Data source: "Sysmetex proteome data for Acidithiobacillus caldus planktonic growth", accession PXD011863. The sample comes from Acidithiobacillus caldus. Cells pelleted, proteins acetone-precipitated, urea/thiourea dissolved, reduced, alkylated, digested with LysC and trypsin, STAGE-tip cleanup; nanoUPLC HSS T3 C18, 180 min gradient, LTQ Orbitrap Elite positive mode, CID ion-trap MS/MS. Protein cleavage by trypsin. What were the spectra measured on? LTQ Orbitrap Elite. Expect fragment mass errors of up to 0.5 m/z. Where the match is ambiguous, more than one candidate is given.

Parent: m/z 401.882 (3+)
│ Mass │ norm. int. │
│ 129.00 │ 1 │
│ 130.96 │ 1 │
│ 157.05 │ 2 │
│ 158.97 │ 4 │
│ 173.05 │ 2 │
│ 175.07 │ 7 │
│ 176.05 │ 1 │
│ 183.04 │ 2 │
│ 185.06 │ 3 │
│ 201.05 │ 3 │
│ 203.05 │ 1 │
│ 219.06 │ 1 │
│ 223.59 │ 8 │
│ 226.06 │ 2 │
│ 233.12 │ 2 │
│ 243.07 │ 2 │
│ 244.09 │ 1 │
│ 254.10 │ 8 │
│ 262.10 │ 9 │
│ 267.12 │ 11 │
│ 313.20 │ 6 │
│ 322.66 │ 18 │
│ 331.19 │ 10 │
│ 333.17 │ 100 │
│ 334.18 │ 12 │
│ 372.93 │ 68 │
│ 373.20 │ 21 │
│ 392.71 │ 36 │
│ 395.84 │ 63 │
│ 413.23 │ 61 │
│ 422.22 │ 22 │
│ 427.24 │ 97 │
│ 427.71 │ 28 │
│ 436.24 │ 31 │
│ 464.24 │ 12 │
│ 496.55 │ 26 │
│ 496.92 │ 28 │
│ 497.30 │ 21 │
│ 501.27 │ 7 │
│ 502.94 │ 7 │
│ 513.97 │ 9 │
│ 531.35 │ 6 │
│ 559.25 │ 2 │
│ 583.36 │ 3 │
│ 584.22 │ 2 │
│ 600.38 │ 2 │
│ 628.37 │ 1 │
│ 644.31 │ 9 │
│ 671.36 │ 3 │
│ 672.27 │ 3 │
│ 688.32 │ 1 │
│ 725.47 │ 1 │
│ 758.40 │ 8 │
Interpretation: ALKGDADSIASR
Posterior probability: 0.99
Source protein: Uncharacterized protein (BAE27_08040, A0A1E7YMT1) | Location: 441-452 | Protein's organism: Acidithiobacillus caldus | Neutral mass: 1202.624 Da | Order taken from the database: A1-L2, G4-D5, A6-D7
Labelled peaks: 175.07 is y1, 262.10 is y2, 333.17 is y3, 223.59 is y4^2, 267.12 is y5^2, 185.06 is b2, 313.20 is b3, 243.07 is b5^2, 671.36 is b7, 758.40 is b8, 436.24 is b9^2, 501.27 is y10-H2O^2, 427.24 is b9-H2O^2, 395.84 is precursor-H2O^3